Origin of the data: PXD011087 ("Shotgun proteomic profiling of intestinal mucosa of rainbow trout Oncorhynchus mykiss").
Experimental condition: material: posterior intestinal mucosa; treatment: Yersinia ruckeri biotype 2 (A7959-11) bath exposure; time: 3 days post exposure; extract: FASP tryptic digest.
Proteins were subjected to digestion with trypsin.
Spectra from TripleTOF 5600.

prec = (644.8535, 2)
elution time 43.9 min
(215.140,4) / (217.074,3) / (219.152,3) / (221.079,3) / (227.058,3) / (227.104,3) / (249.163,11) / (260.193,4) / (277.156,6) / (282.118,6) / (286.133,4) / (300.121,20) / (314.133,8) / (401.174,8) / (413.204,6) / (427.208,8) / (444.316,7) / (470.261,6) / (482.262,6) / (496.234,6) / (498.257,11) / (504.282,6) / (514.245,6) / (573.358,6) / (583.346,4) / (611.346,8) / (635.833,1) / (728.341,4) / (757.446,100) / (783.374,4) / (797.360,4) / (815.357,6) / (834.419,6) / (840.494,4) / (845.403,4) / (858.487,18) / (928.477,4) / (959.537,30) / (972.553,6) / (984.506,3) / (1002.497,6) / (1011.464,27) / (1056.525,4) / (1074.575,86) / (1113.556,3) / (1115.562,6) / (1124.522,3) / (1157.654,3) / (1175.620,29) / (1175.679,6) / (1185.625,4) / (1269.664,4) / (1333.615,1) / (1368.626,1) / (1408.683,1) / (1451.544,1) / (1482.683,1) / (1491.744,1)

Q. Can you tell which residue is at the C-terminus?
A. Lysine, i.e. K.

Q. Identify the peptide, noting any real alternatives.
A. ITDTTPSELAIK
Conf.: 0.99

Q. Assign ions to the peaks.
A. y2 at 260.193; y4 at 444.316; y5 at 573.358; y7 at 757.446; y8 at 858.487; y9 at 959.537; y10 at 1074.575; y11 at 1175.620; b2 at 215.140; b8 at 845.403; y8-18 at 840.494; b4-18 at 413.204; b5-18 at 514.245; int. PSE at 314.133; int. PSELA at 498.257